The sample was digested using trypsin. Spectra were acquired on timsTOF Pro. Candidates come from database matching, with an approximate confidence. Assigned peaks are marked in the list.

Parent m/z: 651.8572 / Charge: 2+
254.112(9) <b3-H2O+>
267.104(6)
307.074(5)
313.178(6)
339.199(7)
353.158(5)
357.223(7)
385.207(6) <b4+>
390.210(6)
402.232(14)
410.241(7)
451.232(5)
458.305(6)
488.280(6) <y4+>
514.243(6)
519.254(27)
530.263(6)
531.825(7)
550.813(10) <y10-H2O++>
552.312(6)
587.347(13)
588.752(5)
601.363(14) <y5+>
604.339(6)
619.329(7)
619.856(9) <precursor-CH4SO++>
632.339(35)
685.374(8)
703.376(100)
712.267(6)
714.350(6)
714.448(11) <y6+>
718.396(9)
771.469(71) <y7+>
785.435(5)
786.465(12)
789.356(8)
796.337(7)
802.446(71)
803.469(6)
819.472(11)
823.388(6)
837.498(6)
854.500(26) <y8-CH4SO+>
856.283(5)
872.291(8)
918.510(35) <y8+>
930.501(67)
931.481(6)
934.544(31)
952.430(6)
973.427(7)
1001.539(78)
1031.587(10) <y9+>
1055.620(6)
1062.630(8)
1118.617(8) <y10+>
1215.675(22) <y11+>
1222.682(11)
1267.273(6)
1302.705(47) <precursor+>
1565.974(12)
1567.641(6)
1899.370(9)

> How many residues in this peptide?
Peptide length = 12 residues.

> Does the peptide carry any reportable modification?
Yes, as follows: oxidation on M5.

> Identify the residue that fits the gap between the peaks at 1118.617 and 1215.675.
The gap is 97.058, which matches proline (P), residue mass 97.053.

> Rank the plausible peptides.
SPSIM[+15.9949]GILVVDR (prob. 99%)